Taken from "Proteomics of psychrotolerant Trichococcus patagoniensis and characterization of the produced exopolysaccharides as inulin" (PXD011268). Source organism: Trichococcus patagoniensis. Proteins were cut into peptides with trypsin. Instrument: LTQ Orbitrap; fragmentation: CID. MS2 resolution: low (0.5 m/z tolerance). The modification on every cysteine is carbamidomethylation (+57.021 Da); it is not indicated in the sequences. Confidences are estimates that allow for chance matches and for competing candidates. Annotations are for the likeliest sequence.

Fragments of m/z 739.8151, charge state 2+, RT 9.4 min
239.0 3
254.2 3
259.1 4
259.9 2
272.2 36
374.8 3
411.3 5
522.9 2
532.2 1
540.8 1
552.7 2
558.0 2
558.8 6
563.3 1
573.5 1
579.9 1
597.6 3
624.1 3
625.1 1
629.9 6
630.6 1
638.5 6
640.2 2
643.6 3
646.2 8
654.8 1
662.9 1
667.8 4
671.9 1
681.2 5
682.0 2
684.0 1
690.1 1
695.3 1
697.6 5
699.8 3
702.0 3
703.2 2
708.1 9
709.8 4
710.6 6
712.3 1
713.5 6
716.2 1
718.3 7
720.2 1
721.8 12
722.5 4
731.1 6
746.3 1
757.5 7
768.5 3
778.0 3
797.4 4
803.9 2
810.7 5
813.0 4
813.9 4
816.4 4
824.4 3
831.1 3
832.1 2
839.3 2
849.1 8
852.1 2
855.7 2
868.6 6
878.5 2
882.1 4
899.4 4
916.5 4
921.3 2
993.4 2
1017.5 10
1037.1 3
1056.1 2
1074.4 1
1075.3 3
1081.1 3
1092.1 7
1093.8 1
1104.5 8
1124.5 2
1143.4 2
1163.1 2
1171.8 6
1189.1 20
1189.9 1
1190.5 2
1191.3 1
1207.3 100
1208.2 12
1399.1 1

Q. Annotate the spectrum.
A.
272.2 → y(2)
1017.5 → y(10)
1104.5 → y(11)
552.7 → y(11)++
849.1 → b(9)
1207.3 → b(13)
702.0 → b(8)-H2O
831.1 → b(9)-H2O
1075.3 → b(12)-NH3
1189.1 → b(13)-H2O
1208.2 → b(13) isotope

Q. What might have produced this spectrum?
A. LGGM[Oxidation]SNSGEGGEDPR - confident, 99%

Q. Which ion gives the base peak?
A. Assignment for m/z 1207.3: b(13), i.e. the first 13 residues (LGGMSNSGEGGED), charge 1+.

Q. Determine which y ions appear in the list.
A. y2, y10 and y11.

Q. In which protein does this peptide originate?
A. Glutamate synthase (NADH) large subunit (C8U37_10539, A0A2T5IMV9), residues 906 to 920.

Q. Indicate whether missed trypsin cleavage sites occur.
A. None.